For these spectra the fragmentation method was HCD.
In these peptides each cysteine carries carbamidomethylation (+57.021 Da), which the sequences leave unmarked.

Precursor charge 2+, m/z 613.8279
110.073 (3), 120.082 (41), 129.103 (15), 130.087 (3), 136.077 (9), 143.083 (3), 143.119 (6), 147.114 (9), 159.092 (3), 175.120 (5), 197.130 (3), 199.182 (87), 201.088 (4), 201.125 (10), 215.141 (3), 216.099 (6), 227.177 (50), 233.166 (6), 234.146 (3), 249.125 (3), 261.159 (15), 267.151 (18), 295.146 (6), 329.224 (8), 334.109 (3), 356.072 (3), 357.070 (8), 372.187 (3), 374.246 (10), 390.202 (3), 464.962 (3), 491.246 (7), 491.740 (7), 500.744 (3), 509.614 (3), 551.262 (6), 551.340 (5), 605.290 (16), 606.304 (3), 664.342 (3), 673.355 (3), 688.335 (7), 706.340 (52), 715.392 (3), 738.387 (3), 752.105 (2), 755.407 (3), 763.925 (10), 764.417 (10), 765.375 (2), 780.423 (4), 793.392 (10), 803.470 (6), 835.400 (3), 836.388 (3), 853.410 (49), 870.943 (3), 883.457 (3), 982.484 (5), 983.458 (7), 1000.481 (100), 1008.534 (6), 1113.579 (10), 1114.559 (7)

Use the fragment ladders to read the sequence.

Precursor: m/z 613.8279; charge: 2+; neutral mass: 1225.641 Da.

Starting from water plus a proton (19.018), the y series reads from the C-terminus:
y1 147.114: +128.096 = K
y2 261.159: +114.045 = N
y3 390.202: +129.043 = E
y4 491.246: +101.044 = T
y5 605.290: +114.044 = N
y6 706.340: +101.050 = T
y7 853.410: +147.070 = F
y8 1000.481: +147.071 = F
y9 1113.579: +113.098 = L/I
MH+ minus the last y ion: 113.07 = L/I

The b ions, taken from the N-terminus, build up from a proton (1.007):
b2 227.177: +226.170 = perhaps L/I + L/I
b3 374.246: +147.069 = F

Assigned peptide LLFFTNTENK, theoretical mass 1225.634 Da. Note that the steps do not separate L from I.

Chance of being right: 0.99
Fragment annotation: 120.082 [imm(F)], 129.103 [y1-H2O+], 130.087 [y1-NH3+], 147.114 [y1+], 199.182 [a2+], 216.099 [int TN], 227.177 [b2+], 249.125 [int FT], 261.159 [y2+], 267.151 [int FF-CO], 295.146 [int FF], 372.187 [y3-H2O+], 374.246 [b3+], 390.202 [y3+], 491.246 [y4+], 491.740 [y8-H2O++], 500.744 [y8++], 605.290 [y5+], 688.335 [y6-H2O+], 706.340 [y6+], 835.400 [y7-H2O+], 836.388 [y7-NH3+], 853.410 [y7+], 983.458 [y8-NH3+], 1000.481 [y8+], 1113.579 [y9+]